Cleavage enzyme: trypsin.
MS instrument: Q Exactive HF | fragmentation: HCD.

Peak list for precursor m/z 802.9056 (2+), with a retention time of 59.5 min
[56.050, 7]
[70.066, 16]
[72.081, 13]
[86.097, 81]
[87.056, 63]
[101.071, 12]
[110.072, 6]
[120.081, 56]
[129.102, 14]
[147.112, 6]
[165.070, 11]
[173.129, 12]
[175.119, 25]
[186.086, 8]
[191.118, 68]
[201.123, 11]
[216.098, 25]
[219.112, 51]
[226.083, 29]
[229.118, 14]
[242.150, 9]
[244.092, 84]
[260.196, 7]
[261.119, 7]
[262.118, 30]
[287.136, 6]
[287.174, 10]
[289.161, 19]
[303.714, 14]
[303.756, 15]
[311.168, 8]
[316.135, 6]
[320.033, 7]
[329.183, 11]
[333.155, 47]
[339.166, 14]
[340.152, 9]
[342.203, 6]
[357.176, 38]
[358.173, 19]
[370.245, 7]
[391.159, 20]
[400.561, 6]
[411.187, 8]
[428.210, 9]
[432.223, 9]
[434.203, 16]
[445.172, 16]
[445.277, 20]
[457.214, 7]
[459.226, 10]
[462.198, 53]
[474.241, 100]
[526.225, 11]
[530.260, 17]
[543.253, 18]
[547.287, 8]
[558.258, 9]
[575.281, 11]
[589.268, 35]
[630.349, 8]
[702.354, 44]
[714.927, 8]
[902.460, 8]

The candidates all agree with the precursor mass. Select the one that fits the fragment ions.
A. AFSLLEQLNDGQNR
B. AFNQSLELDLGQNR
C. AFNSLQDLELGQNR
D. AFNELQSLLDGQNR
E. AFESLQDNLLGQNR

(D)
Compare the matched b and y ions: 5 for A, 6 for B, 5 for C, 10 for D and 4 for E.

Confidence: 0.99
Peak annotations: imm. L/I = 86.097, imm. N = 87.056, imm. Q = 101.071, imm. F = 120.081, int. SL-CO = 173.129, y1 = 175.119, int. GQ = 186.086, a2 = 191.118, int. SL = 201.123, int. QS = 216.098, b2 = 219.112, int. NE-H2O = 226.083, int. LD = 229.118, int. LQ = 242.150, int. NE = 244.092, int. FN = 262.118, y2 = 289.161, int. LQS = 329.183, b3 = 333.155, int. NEL-H2O = 339.166, int. LLD = 342.203, int. NEL = 357.176, int. FNE = 391.159, a4 = 434.203, b4-NH3 = 445.172, y4-NH3 = 457.214, b4 = 462.198, y4 = 474.241, a5 = 547.287, b5-NH3 = 558.258, b5 = 575.281, y5 = 589.268, y6 = 702.354, y8 = 902.460